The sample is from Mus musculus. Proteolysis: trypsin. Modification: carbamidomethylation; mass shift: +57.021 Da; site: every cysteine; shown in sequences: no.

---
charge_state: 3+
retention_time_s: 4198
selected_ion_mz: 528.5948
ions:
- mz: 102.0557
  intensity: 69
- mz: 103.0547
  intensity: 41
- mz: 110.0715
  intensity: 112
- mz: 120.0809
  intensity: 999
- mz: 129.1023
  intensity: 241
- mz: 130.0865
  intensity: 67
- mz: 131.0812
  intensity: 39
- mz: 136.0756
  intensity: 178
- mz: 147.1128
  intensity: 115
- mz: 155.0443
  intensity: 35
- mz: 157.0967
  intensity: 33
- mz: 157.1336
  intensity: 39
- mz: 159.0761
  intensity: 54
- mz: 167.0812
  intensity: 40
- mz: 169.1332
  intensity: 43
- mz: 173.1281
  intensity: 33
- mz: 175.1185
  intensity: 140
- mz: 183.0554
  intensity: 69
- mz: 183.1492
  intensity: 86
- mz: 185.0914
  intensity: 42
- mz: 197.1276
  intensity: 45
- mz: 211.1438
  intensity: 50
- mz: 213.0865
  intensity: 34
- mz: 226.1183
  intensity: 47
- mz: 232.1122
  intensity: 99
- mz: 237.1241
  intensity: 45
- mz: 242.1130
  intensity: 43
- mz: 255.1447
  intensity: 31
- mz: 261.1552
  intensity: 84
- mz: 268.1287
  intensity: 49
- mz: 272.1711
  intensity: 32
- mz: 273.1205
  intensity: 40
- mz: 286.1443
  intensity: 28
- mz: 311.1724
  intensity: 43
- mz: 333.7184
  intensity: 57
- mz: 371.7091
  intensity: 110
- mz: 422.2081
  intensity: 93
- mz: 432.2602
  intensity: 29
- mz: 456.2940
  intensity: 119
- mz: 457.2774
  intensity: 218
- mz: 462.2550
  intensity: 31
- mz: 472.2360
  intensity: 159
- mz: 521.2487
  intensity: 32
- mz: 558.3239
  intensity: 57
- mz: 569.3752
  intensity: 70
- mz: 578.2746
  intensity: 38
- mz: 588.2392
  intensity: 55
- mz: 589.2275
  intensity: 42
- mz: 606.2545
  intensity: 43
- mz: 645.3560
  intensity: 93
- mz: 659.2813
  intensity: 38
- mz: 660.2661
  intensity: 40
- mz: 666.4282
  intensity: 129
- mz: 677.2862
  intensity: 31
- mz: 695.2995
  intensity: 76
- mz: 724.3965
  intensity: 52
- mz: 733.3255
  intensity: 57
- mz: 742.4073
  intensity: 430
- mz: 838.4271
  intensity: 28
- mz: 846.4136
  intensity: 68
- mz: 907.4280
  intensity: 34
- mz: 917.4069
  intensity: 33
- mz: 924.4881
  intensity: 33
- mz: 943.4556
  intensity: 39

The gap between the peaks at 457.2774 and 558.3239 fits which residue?
They sit 101.0465 apart, and that matches threonine (T) (residue mass 101.0477).

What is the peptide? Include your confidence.
ASTYSNAFPSTPVNK
Probability correct: 0.99

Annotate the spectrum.
Imm-F: 120.0809
y1-H2O: 129.1023
y1-NH3: 130.0865
y2++: 131.0812
Imm-Y: 136.0756
y1: 147.1128
int(PS-CO): 157.0967
b2: 159.0761
int(PS-H2O): 167.0812
int(PV-CO): 169.1332
int(PS): 185.0914
int(PV): 197.1276
b3-H2O: 242.1130
y2: 261.1552
int(SNA): 273.1205
int(PVN): 311.1724
y7++: 371.7091
y4: 457.2774
y5: 558.3239
b6-H2O: 606.2545
y6: 645.3560
b7-H2O: 677.2862
b7: 695.2995
y7-H2O: 724.3965
y7: 742.4073

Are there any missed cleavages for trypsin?
Count: 0.

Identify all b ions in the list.
b2 and b7.